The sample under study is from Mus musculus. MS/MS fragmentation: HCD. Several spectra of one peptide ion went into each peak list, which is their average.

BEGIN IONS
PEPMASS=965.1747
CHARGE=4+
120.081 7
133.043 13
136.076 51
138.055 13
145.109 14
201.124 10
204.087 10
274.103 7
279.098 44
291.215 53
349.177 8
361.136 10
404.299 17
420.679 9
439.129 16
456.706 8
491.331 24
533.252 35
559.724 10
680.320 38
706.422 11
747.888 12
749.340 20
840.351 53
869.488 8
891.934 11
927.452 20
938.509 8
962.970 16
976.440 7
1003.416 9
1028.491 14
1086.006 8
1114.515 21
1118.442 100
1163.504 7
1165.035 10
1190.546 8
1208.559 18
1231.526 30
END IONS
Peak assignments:
mz,ion
291.215,y1 +K[iTRAQ4plex]
404.299,y2 +L
491.331,y3 +S
706.422,y5 +SQ
869.488,y6 +Y
976.440,y15^2
1163.504,y19^2
533.252,b3 +[iTRAQ4plex]-IC[Carbamidomethyl]D
680.320,b4 +F
840.351,b5 +C[Carbamidomethyl]
1003.416,b6 +Y
1118.442,b7 +D
1231.526,b8 +L
938.509,y7-H3PO4
747.888,y12-H3PO4^2
891.934,y14-H3PO4^2
927.452,y15-H3PO4^2
962.970,y16-H3PO4^2
1028.491,y17-H3PO4^2
1086.006,y18-H3PO4^2
1114.515,y19-H3PO4^2
1165.035,y20-H3PO4^2
1208.559,y21-H3PO4^2
201.124,int(LS)
274.103,int(TGD)
279.098,int(YD)
361.136,int(STGD)
439.129,int(C[Carbamidomethyl]YD)
120.081,immonium F
133.043,immonium C(cam)
136.076,immonium Y
145.109,intact tag
Sequences that fit:
1) [iTRAQ4plex]-IC[Carbamidomethyl]DFC[Carbamidomethyl]YDLLSTGDMAAC[Carbamidomethyl]QPTRSDS[Phospho]YSQSLK[iTRAQ4plex]: 0.75
2) [iTRAQ4plex]-IC[Carbamidomethyl]DFC[Carbamidomethyl]YDLLSTGDMAAC[Carbamidomethyl]QPTRS[Phospho]DSYSQSLK[iTRAQ4plex]: 0.15
3) [iTRAQ4plex]-IC[Carbamidomethyl]DFC[Carbamidomethyl]YDLLSTGDMAAC[Carbamidomethyl]QPT[Phospho]RSDSYSQSLK[iTRAQ4plex]: 0.05